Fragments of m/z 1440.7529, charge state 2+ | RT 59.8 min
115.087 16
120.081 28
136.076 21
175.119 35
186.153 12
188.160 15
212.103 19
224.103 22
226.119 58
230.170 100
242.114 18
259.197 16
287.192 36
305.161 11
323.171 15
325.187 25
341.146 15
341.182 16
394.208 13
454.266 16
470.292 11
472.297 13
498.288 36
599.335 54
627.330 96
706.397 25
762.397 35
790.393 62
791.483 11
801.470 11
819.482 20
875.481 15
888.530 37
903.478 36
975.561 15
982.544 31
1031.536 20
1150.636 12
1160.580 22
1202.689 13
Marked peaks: 175.119 -> y1, 791.483 -> y7, 888.530 -> y8, 975.561 -> y9, 1202.689 -> y11, 287.192 -> b1, 498.288 -> b3, 627.330 -> b4, 790.393 -> b5, 903.478 -> b6, 1031.536 -> b7, 1160.580 -> b8, 305.161 -> y2-NH3, 259.197 -> a1, 470.292 -> a3, 599.335 -> a4, 762.397 -> a5, 875.481 -> a6, 212.103 -> int. PN, 224.103 -> int. SPG-H2O, 242.114 -> int. SPG, 341.146 -> int. PNE, 341.182 -> int. PGSV, 454.266 -> int. PGSVI, 120.081 -> immonium F, 136.076 -> immonium Y, 230.170 -> cleaved tag
First choice: (+229.16)-GPNEYIQEIEFENLSPGSVIIFR - near certain, 99%
Modified residues: a TMT 6/10/11-plex tag on the N-terminus; Theoretical neutral mass: 2879.4908 Da; Error: +0.2 ppm; Explained intensity: 75%; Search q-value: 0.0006; Precursor neutral mass: 2879.491 Da; Order not fixed by the main ion series: P2-N3, I9-E12, N13-L14, G17-F22

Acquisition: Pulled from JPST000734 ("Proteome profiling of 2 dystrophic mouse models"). Sample from Mus musculus. The protease used was trypsin. Peptides were fragmented with HCD and the spectra were recorded on Q Exactive.